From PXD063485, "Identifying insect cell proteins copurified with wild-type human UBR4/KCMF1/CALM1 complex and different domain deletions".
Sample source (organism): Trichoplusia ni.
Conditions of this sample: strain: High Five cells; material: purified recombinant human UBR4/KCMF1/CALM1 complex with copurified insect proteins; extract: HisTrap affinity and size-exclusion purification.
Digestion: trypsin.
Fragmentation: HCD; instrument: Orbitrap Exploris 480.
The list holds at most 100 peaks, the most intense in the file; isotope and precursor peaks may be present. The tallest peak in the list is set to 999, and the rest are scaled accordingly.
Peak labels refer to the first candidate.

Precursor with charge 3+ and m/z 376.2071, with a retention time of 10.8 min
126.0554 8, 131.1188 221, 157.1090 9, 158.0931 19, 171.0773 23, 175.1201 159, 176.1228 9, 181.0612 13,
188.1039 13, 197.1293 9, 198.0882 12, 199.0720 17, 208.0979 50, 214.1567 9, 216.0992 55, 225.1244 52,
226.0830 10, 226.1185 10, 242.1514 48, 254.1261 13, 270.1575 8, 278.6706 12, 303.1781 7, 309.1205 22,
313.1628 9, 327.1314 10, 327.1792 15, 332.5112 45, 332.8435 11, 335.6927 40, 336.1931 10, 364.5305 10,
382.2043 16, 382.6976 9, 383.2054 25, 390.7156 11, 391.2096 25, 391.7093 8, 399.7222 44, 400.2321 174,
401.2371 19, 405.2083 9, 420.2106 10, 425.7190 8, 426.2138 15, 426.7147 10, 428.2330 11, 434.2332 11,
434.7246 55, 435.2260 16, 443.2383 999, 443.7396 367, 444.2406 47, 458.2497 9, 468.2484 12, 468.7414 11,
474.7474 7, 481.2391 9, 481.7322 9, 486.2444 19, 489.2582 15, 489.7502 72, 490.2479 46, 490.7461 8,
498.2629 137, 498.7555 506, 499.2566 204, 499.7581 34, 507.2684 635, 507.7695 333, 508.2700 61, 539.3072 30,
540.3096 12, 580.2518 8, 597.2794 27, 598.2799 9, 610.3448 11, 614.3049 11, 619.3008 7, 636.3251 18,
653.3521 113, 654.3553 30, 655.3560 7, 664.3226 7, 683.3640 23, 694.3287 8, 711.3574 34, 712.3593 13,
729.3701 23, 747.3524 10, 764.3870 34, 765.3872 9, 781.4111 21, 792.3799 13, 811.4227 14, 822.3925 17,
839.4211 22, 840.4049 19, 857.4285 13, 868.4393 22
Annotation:
| m/z | ion |
|---|---|
| 175.12 | y1 |
| 303.18 | y2 |
| 400.23 | y3 |
| 278.67 | y4++ |
| 335.69 | y5++ |
| 399.72 | y6++ |
| 443.24 | y7++ |
| 507.27 | y8++ |
| 242.15 | b2 |
| 157.11 | y1-H2O |
| 158.09 | y1-NH3 |
| 383.21 | y3-NH3 |
| 539.31 | y4-NH3 |
| 270.16 | y4-NH3++ |
| 653.35 | y5-NH3 |
| 327.18 | y5-NH3++ |
| 781.41 | y6-NH3 |
| 391.21 | y6-NH3++ |
| 868.44 | y7-NH3 |
| 434.23 | y7-H2O++ |
| 434.72 | y7-NH3++ |
| 498.26 | y8-H2O++ |
| 498.76 | y8-NH3++ |
| 225.12 | b2-NH3 |
| 214.16 | a2 |
| 188.10 | internal-QS-CO |
| 198.09 | internal-QS-H2O |
| 216.10 | internal-QS |
| 226.12 | internal-PQ |
| 486.24 | internal-SQNR |
| 176.12 | y1 M+1 |
| 336.19 | y5++ M+1 |
| 391.71 | y6-NH3++ M+1 |
| 401.24 | y3 M+1 |
| 435.23 | y7-NH3++ M+1 |
| 443.74 | y7++ M+1 |
| 444.24 | y7++ M+2 |
| 499.26 | y8-NH3++ M+1 |
| 499.76 | y8-NH3++ M+2 |
| 507.77 | y8++ M+1 |
| 508.27 | y8++ M+2 |
| 540.31 | y4-NH3 M+1 |
| 654.36 | y5-NH3 M+1 |
| 655.36 | y5-NH3 M+2 |
Assignment: LQSQNRPQR - 99%
Mods: none | Calculated mass: 1125.6003 Da | Bonds covered: 8 of 8 | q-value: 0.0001 | From protein: RING-type E3 ubiquitin transferase (LOC113494849, A0A7E5VLG4) | Location: 145-153 | Protein's organism: Trichoplusia ni | Neutral mass: 1125.599 Da